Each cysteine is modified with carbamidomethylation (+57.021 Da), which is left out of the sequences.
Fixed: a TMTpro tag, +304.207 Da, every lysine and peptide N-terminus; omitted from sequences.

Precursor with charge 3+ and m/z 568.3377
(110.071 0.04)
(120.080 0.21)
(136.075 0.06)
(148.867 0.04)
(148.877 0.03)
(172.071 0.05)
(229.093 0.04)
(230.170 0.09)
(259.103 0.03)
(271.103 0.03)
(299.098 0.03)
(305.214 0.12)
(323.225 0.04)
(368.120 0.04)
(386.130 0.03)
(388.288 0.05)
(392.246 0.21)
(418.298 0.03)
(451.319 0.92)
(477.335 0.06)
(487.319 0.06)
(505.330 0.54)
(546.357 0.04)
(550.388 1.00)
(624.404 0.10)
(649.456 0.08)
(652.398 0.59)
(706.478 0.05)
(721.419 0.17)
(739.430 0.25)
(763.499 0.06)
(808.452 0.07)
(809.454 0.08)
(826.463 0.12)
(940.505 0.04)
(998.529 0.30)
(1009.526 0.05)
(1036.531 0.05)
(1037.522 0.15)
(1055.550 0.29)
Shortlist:
* SLFSSNGGVVK | secure
Calculated mass: 1701.9911 Da; Error: +0.1 ppm; Intensity explained: 80%; Backbone bonds with an ion: 10 of 10
Fragment ions: imm(F) (120.080) | internal-NG (172.071) | internal-NGG (229.093) | internal-SNG (259.103) | cleaved tag (305.214) | b(1) (392.246) | y(1) (451.319) | a(2) (477.335) | b(2)-H2O (487.319) | b(2) (505.330) | y(2) (550.388) | a(3) (624.404) | y(3) (649.456) | b(3) (652.398) | y(4) (706.478) | b(4)-H2O (721.419) | b(4) (739.430) | y(5) (763.499) | b(5)-H2O (808.452) | b(5) (826.463) | b(6) (940.505) | b(8)-H2O (1036.531) | b(8)-NH3 (1037.522)

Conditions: Sample source (organism): Mus musculus. Experimental condition: material: chondrocytes; extract: total protein (unenriched); fraction: 06. The peptides result from digestion with trypsin. The measurements were made on Orbitrap Fusion Lumos.